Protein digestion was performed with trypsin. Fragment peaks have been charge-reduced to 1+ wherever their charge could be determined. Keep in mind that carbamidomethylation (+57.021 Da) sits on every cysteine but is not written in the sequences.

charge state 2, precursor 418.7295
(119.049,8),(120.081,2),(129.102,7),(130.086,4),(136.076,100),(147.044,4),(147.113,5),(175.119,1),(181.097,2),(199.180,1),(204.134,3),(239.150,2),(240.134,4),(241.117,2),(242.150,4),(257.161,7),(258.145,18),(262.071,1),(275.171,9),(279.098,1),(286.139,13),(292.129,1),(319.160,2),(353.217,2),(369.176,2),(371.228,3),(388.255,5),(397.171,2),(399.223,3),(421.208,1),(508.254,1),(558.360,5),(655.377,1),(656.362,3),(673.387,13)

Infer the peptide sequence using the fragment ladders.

The uncharged mass of the precursor at m/z 418.7295 (2+) is 835.444 Da.

Take water plus a proton (19.018) as the start and read the y series from the C-terminus:
y1 147.113: +128.095 = K
y2 275.171: +128.058 = Q
y3 388.255: +113.084 = L/I
y5 558.360: +170.105 = a gap that fits A + V, or G + L/I (order open)
y6 673.387: +115.027 = tentatively D
Taking the last y ion from MH+ leaves 163.06 = Y

Putting the steps together: Y<115.027><170.105>LQK. This is not a full sequence. Mass does not tell L from I, so L stands for either.

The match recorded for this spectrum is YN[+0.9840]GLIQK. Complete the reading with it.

Gap 115.027 -> N[+0.9840] (115.027)
Gap 170.105 -> GL (170.106)
The peptide's calculated mass is 835.444 Da.

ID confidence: 99%
Ions assigned: y1-H2O+ 129.102, y1-NH3+ 130.086, Y immonium 136.076, y1+ 147.113, int IQ 242.150, y2-H2O+ 257.161, y2-NH3+ 258.145, b2-NH3+ 262.071, y2+ 275.171, b2+ 279.098, int N[+0.9840]GL 286.139, y3-NH3+ 371.228, y3+ 388.255, int N[+0.9840]GLI 399.223, y5+ 558.360, y6-NH3+ 656.362, y6+ 673.387